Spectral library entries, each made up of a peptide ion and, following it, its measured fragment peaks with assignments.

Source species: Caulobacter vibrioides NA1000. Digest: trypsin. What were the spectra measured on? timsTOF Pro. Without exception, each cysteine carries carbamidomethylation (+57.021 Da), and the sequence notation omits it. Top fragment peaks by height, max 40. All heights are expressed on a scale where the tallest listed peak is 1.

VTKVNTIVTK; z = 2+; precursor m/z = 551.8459
248.16: 0.080 = y2+
258.14: 0.083
282.15: 0.091
311.20: 0.105 = b3-H2O+
329.22: 0.221 = b3+
331.23: 0.098
347.21: 0.108
347.22: 0.142
347.23: 0.080 = y3+
379.24: 0.084
400.26: 0.083
406.76: 0.084
428.28: 0.077 = b4+
443.27: 0.105 = y8-NH3++
443.78: 0.119
460.31: 0.120 = y4+
493.28: 0.082
493.79: 0.104 = y9-NH3++
502.31: 0.332 = y9++
503.32: 0.415
507.81: 0.087
539.11: 0.095
542.78: 0.138
553.83: 0.080
556.35: 0.268
571.35: 0.082
630.25: 0.086
675.40: 0.758 = y6+
728.47: 0.082
774.47: 1.000 = y7+
775.45: 0.083
808.39: 0.083
855.52: 0.253 = b8+
902.56: 0.602 = y8+
902.58: 0.202
903.54: 0.118
904.57: 0.140
914.54: 0.079
1003.59: 0.107
1084.67: 0.416
P(correct): 99%